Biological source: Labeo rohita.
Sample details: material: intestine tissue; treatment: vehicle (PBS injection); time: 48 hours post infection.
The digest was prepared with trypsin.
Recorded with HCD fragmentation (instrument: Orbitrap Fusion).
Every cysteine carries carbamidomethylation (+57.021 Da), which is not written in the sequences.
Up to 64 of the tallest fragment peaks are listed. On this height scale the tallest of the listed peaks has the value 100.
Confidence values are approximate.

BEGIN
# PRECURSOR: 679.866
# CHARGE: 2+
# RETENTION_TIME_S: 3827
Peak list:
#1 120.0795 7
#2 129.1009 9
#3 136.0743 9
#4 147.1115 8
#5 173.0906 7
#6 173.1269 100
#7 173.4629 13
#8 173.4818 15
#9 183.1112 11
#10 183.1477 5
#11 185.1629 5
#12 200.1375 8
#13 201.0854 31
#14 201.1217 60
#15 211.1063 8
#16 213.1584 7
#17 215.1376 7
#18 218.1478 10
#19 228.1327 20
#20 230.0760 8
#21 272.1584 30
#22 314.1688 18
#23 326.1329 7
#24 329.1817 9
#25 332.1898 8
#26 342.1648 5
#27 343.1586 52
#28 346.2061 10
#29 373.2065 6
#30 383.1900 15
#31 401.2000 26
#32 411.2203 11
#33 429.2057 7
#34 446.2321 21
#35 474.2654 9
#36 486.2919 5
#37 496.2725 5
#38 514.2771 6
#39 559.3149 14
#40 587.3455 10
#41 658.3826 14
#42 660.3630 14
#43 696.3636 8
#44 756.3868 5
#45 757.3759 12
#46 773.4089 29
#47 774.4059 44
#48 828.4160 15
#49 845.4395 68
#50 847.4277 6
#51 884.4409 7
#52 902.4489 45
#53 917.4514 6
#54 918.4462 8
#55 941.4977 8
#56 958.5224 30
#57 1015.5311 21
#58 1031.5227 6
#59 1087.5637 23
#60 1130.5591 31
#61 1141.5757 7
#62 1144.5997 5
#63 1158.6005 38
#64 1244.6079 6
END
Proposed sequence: SIAELANTLNNAK (99%)
PTMs: none
Formula: C57H99N17O21
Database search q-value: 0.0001
Source protein: Triosephosphate isomerase (ROHU_019468, A0A498N8T4)
Position in protein: 20-32
Protein's organism: Labeo rohita
Observed mass: 1357.717 Da
Explained peaks: 129.1009 y(1)-18, 147.1115 y(1), 173.0906 AE-28 internal, 173.1269 a(2), 183.1112 b(2)-18, 200.1375 y(2)-18, 201.0854 AE internal, 201.1217 b(2), 215.1376 TL internal, 218.1478 y(2), 272.1584 b(3), 314.1688 IAE internal, 329.1817 NTL internal, 332.1898 y(3), 373.2065 a(4), 383.1900 b(4)-18, 401.2000 b(4), 429.2057 y(4)-17, 446.2321 y(4), 496.2725 b(5)-18, 514.2771 b(5), 559.3149 y(5), 660.3630 y(6), 756.3868 y(7)-18, 757.3759 y(7)-17, 774.4059 y(7), 828.4160 y(8)-17, 845.4395 y(8), 941.4977 y(9)-17, 958.5224 y(9), 1087.5637 y(10), 1141.5757 b(11), 1158.6005 y(11)
Another precursor seems to contribute: LNDLEDALQQAK [z=2] - 228.1327 b(2), 343.1586 b(3), 346.2061 y(3), 474.2654 y(4), 587.3455 y(5), 658.3826 y(6), 773.4089 y(7), 902.4489 y(8), 1015.5311 y(9), 1130.5591 y(10), 1244.6079 y(11)